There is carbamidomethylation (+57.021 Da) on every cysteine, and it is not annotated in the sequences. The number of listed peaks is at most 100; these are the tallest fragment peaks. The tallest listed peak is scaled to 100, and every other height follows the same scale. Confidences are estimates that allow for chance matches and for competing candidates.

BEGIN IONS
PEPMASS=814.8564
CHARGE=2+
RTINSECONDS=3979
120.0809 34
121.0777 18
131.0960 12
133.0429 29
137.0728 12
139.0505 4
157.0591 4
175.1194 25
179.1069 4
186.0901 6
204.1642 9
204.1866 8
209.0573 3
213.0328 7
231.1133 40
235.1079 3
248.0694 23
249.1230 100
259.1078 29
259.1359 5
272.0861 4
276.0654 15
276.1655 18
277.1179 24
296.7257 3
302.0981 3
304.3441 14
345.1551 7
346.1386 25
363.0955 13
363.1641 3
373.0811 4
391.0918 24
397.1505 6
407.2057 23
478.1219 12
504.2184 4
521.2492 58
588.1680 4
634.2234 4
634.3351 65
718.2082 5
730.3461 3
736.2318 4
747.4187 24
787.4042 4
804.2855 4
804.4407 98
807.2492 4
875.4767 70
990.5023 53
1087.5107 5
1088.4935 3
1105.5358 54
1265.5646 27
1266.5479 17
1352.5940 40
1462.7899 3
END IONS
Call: EFSCDDAGLLNMTR
Est. probability: 0.99
Alternatives: none
Theoretical neutral mass: 1627.6970 Da
Precursor mass error: +0.7 ppm
Cleavages seen: 12 of 13
Taxon: Anopheles gambiae
Neutral mass: 1627.698 Da
Order taken from the database: E1-F2
Labelled peaks:
175.1194: y1
276.1655: y2
407.2057: y3
521.2492: y4
634.3351: y5
747.4187: y6
804.4407: y7
875.4767: y8
990.5023: y9
1105.5358: y10
1265.5646: y11
1352.5940: y12
277.1179: b2
259.1359: y2-NH3
504.2184: y4-NH3
787.4042: y7-NH3
1087.5107: y10-H2O
1088.4935: y10-NH3
259.1078: b2-H2O
346.1386: b3-H2O
736.2318: b6-H2O
249.1230: a2
235.1079: int FS
248.0694: int SC
276.0654: int CD
302.0981: int DDA
363.0955: int SCD
391.0918: int CDD
478.1219: int SCDD
120.0809: imm. F
133.0429: imm. C(cam)

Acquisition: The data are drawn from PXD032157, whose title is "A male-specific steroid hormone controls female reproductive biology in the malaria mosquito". Species sampled: Anopheles gambiae str. PEST. The study asks which steroid hormones control female post-mating biology in Anopheles gambiae and identifies a male-specific ecdysteroid (3D20E) and its activating phosphatase. For proteomics, 15N-labelled virgin females were mated to unlabelled males, and female atria were collected at 3, 12 and 24 hours post-mating, alongside virgin atria and virgin male accessory glands, to identify male ejaculate proteins. Soluble (supernatant) and insoluble (pellet) fractions were analysed separately. Recorded for this sample: material: female atrium (lower reproductive tract); treatment: mated to unlabelled male; time: 24 hours post-mating; extract: pellet (insoluble fraction). Proteolytic enzyme: trypsin. MS/MS on Q Exactive HF, fragmentation by HCD.